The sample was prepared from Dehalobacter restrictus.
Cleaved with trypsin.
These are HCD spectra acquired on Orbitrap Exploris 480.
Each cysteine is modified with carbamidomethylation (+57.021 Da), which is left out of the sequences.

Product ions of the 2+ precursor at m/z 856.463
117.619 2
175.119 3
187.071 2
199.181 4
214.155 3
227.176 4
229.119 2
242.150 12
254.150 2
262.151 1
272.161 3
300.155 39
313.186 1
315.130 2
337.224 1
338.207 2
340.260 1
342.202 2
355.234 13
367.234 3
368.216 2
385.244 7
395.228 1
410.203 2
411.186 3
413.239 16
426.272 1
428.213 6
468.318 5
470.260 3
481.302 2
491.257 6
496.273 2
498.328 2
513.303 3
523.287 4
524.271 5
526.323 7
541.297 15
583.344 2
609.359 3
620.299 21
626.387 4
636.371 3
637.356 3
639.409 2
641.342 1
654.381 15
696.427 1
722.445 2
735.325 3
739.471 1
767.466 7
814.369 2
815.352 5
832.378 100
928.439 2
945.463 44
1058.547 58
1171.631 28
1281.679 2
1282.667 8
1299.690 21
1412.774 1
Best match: ADLIQILLPDETQSR
Posterior probability: 0.99
Modified residues: none | Theoretical neutral mass: 1710.9152 Da | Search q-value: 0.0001 | Protein: Ketol-acid reductoisomerase (NADP(+)) (ilvC, A0A857DHG1) | Neutral mass: 1710.911 Da | Order taken from the database: A1-D2, T12-Q13
Peak labels:
175.119: y1
187.071: b2
199.181: int LI-CO
214.155: int IQ-CO
227.176: int LI
229.119: int DL
242.150: int IQ
262.151: y2
272.161: a3
300.155: b3
340.260: int ILL
342.202: int DLI
355.234: int LIQ
385.244: a4
395.228: b4-H2O
413.239: b4
468.318: int LIQI
470.260: int DLIQ
491.257: y4
513.303: a5
523.287: b5-H2O
524.271: b5-NH3
541.297: b5
620.299: y5
626.387: a6
636.371: b6-H2O
637.356: b6-NH3
641.342: y11-H2O 2+
654.381: b6
735.325: y6
739.471: a7
767.466: b7
814.369: y7-H2O
815.352: y7-NH3
832.378: y7
928.439: y8-NH3
945.463: y8
1058.547: y9
1171.631: y10
1281.679: y11-H2O
1282.667: y11-NH3
1299.690: y11
1412.774: y12